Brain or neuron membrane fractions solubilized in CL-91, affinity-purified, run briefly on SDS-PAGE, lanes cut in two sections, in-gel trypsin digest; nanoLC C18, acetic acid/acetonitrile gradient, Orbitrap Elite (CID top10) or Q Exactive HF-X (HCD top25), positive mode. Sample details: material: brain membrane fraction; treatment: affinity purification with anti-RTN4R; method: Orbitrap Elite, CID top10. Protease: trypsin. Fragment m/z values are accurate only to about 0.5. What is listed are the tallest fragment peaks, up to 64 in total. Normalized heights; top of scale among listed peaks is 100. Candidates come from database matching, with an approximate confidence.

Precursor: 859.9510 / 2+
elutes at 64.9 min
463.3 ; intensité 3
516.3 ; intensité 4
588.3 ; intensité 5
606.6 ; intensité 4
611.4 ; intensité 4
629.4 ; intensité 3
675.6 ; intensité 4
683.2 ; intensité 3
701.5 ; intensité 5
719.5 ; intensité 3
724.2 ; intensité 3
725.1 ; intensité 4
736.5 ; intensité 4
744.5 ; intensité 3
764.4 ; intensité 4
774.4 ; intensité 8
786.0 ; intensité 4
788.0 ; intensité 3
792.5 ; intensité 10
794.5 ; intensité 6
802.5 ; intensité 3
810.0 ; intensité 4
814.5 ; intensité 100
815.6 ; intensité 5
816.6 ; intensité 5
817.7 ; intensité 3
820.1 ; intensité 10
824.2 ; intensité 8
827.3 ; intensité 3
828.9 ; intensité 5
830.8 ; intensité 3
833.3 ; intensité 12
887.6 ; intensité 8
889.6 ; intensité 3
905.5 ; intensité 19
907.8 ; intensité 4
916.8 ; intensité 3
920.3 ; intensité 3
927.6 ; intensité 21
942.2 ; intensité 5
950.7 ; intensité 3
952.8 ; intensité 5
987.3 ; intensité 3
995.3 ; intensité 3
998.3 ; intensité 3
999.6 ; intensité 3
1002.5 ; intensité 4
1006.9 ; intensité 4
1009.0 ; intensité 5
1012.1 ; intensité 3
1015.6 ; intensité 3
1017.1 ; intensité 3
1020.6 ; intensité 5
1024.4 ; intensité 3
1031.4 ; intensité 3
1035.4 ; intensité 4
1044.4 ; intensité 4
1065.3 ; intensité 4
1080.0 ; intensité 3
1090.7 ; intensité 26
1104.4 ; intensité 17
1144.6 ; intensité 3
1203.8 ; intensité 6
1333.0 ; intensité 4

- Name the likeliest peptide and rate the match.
  1. ADSIEIYIPEAQTRL	0.99

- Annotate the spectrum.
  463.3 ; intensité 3 [unassigned]
516.3 ; intensité 4 [b5]
588.3 ; intensité 5 [unassigned]
606.6 ; intensité 4 [unassigned]
611.4 ; intensité 4 [b6-H2O]
629.4 ; intensité 3 [b6]
675.6 ; intensité 4 [unassigned]
683.2 ; intensité 3 [unassigned]
701.5 ; intensité 5 [unassigned]
719.5 ; intensité 3 [unassigned]
724.2 ; intensité 3 [unassigned]
725.1 ; intensité 4 [unassigned]
736.5 ; intensité 4 [unassigned]
744.5 ; intensité 3 [unassigned]
764.4 ; intensité 4 [unassigned]
774.4 ; intensité 8 [b7-H2O]
786.0 ; intensité 4 [unassigned]
788.0 ; intensité 3 [unassigned]
792.5 ; intensité 10 [b7]
794.5 ; intensité 6 [unassigned]
802.5 ; intensité 3 [unassigned]
810.0 ; intensité 4 [unassigned]
814.5 ; intensité 100 [y7]
815.6 ; intensité 5 [y7+i]
816.6 ; intensité 5 [unassigned]
817.7 ; intensité 3 [unassigned]
820.1 ; intensité 10 [unassigned]
824.2 ; intensité 8 [unassigned]
827.3 ; intensité 3 [unassigned]
828.9 ; intensité 5 [unassigned]
830.8 ; intensité 3 [unassigned]
833.3 ; intensité 12 [unassigned]
887.6 ; intensité 8 [b8-H2O]
889.6 ; intensité 3 [unassigned]
905.5 ; intensité 19 [b8]
907.8 ; intensité 4 [unassigned]
916.8 ; intensité 3 [unassigned]
920.3 ; intensité 3 [unassigned]
927.6 ; intensité 21 [y8]
942.2 ; intensité 5 [unassigned]
950.7 ; intensité 3 [unassigned]
952.8 ; intensité 5 [unassigned]
987.3 ; intensité 3 [unassigned]
995.3 ; intensité 3 [unassigned]
998.3 ; intensité 3 [unassigned]
999.6 ; intensité 3 [unassigned]
1002.5 ; intensité 4 [b9]
1006.9 ; intensité 4 [unassigned]
1009.0 ; intensité 5 [unassigned]
1012.1 ; intensité 3 [unassigned]
1015.6 ; intensité 3 [unassigned]
1017.1 ; intensité 3 [unassigned]
1020.6 ; intensité 5 [unassigned]
1024.4 ; intensité 3 [unassigned]
1031.4 ; intensité 3 [unassigned]
1035.4 ; intensité 4 [unassigned]
1044.4 ; intensité 4 [unassigned]
1065.3 ; intensité 4 [unassigned]
1080.0 ; intensité 3 [unassigned]
1090.7 ; intensité 26 [y9]
1104.4 ; intensité 17 [unassigned]
1144.6 ; intensité 3 [unassigned]
1203.8 ; intensité 6 [y10]
1333.0 ; intensité 4 [unassigned]

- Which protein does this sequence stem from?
  Disks large-associated protein 2 (Dlgap2, Q8BJ42, Mus musculus), residues 1045 to 1059 (other genes whose proteins hold it: 3).

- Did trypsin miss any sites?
  The chain stayed uncut after R14, which makes 1.